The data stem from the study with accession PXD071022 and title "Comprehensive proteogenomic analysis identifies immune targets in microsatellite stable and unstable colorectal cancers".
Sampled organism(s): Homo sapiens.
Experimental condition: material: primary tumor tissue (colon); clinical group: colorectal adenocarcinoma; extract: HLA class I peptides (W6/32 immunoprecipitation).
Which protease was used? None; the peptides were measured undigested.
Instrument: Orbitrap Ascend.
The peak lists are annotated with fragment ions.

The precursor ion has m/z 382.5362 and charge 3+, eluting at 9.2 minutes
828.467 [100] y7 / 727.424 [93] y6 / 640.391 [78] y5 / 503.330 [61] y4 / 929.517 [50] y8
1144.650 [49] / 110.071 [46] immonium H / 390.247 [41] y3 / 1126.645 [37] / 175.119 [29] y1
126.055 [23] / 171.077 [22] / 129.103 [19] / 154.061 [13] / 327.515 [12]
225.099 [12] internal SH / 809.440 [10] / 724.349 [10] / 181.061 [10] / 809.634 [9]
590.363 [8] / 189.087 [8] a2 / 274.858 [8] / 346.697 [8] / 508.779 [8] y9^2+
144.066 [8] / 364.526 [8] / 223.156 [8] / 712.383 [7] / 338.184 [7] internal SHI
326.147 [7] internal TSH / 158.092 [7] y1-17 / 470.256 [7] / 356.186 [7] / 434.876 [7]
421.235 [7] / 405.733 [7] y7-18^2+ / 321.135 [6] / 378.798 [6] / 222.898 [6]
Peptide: ESTTSHISKR
Est. probability: 99%
Formula: C46H80N16O18
Monoisotopic mass: 1144.5836 Da
Mass error: +2.7 ppm
Matched intensity: 64%
Bonds covered: 8 of 9
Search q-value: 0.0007
From protein: Paxillin (PXN, P49023)
Position in protein: 12-21
Measured neutral mass: 1144.587 Da
Order not shown by the fragments: S8-K9